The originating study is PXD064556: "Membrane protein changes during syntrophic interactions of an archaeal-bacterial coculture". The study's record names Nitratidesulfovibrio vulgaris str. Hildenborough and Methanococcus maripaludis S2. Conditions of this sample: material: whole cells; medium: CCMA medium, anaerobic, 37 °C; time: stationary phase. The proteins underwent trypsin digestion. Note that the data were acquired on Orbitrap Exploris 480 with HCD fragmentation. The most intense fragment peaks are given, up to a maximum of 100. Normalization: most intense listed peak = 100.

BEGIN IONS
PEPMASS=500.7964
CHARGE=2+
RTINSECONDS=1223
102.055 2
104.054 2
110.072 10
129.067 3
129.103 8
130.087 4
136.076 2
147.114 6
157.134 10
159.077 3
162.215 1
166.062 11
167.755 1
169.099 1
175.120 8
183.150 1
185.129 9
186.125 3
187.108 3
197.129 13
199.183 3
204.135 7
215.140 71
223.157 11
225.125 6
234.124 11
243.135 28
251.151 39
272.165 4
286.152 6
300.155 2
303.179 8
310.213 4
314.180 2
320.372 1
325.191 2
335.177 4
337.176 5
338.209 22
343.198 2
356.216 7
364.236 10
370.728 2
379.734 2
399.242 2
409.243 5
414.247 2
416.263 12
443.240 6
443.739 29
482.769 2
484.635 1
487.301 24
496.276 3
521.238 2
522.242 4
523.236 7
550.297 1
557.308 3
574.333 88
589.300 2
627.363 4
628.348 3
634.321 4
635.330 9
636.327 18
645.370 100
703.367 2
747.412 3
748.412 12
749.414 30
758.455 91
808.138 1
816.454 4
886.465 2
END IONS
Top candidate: EILASAIQR
Confidence: 99%
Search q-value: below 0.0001; Source protein: Ribonuclease Y (rny, Q728D2); Taxon: Nitratidesulfovibrio vulgaris; Precursor neutral mass: 999.578 Da; Order not fixed by the main ion series: E1-I2
What each peak is: 102.055 a1; 157.134 int. LA-CO; 159.077 int. AS; 175.120 y1; 185.129 int. LA; 215.140 a2; 225.125 b2-H2O; 243.135 b2; 286.152 y2-NH3; 303.179 y2; 314.180 y6-H2O²⁺; 338.209 b3-H2O; 343.198 int. LASA; 356.216 b3; 370.728 y7-H2O²⁺; 379.734 y7²⁺; 409.243 b4-H2O; 416.263 y3; 487.301 y4; 496.276 b5-H2O; 557.308 y5-NH3; 574.333 y5; 627.363 y6-H2O; 628.348 y6-NH3; 645.370 y6; 758.455 y7
Likely interfering peptide: LHILGEMGK/2 at m/z 499.28, with 147.114 y1; 204.135 y2; 251.151 b2; 335.177 y3; 364.236 b3; 521.238 y5; 634.321 y6; 747.412 y7